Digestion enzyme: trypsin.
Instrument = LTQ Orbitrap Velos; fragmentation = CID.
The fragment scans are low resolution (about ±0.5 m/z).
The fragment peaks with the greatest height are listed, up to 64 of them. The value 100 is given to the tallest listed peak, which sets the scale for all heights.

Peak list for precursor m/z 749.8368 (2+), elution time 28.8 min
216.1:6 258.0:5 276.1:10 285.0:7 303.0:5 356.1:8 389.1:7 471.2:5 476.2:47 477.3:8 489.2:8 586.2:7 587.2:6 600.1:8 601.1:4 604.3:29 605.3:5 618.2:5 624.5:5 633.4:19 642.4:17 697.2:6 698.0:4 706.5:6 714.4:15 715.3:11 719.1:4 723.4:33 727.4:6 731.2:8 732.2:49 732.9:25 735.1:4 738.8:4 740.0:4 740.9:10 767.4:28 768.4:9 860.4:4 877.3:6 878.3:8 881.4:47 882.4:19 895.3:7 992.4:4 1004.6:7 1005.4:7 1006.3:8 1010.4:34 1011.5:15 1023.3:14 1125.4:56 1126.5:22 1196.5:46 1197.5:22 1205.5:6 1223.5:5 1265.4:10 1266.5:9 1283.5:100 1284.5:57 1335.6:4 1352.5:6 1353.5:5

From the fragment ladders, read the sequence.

Neutral mass 1497.659 Da (precursor m/z 749.8368, 2+).

For the y series, read from the C-terminus and start from water plus a proton (19.018):
y2 276.1: +257.1 = a gap that fits A + W, or E + K/Q, or R + T (order open)
y3 389.1: +113.0 = L/I
y4 476.2: +87.1 = S
y5 604.3: +128.1 = K/Q
y6 767.4: +163.1 = Y
y7 881.4: +114.0 = N
y8 1010.4: +129.0 = E
y9 1125.4: +115.0 = D
y10 1196.5: +71.1 = A
y11 1283.5: +87.0 = S
End of the y ladder to MH+: 215.2 = a gap that fits K/Q + S, or N + T (order open)

Here is the b series, read from the N-terminus and starting from a proton (1.007):
b2 216.1: +215.1 = a gap that fits K/Q + S, or N + T (order open)
b3 303.0: +86.9 = S
b? 489.2: +186.2 = a gap that fits W, or A + D, or E + G, or S + V (order open)
b? 618.2: +129.0 = E
b? 732.2: +114.0 = N
b? 895.3: +163.1 = Y
b? 1023.3: +128.0 = K/Q
b? 1223.5: +200.2 = a gap that fits A + E, or C + P, or L/I + S, or T + V (order open)
b? 1352.5: +129.0 = E
The gap from the last b ion to the whole peptide (MH+, less water) is 128.2, which corresponds to K/Q

Reading, N- to C-terminus: {215.1}SADENY(K/Q)SLE(K/Q) (unresolved stretches are given as masses). Leu and Ile weigh the same, so both are written L.

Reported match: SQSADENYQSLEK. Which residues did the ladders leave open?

The gap of 215.1 is SQ, calculated 215.091.
The peptide's calculated mass is 1497.658 Da.

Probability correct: 0.99
Fragment matches:
m/z 276.1: y2
m/z 389.1: y3
m/z 476.2: y4
m/z 604.3: y5
m/z 767.4: y6
m/z 881.4: y7
m/z 1010.4: y8
m/z 1125.4: y9
m/z 1196.5: y10
m/z 1283.5: y11
m/z 642.4: y11^2
m/z 706.5: y12^2
m/z 216.1: b2
m/z 303.0: b3
m/z 489.2: b5
m/z 618.2: b6
m/z 732.2: b7
m/z 895.3: b8
m/z 1023.3: b9
m/z 1223.5: b11
m/z 1352.5: b12
m/z 258.0: y2-H2O
m/z 586.2: y5-H2O
m/z 992.4: y8-H2O
m/z 1265.4: y11-H2O
m/z 633.4: y11-H2O^2
m/z 285.0: b3-H2O
m/z 356.1: b4-H2O
m/z 471.2: b5-H2O
m/z 600.1: b6-H2O
m/z 877.3: b8-H2O
m/z 878.3: b8-NH3
m/z 1005.4: b9-H2O
m/z 1006.3: b9-NH3
m/z 1205.5: b11-H2O
m/z 1335.6: b12-NH3
m/z 740.9: p-H2O^2
m/z 477.3: y4 13C
m/z 605.3: y5 13C
m/z 768.4: y6 13C
m/z 882.4: y7 13C
m/z 1011.5: y8 13C
m/z 1126.5: y9 13C
m/z 1197.5: y10 13C
m/z 1284.5: y11 13C
m/z 1353.5: b12 13C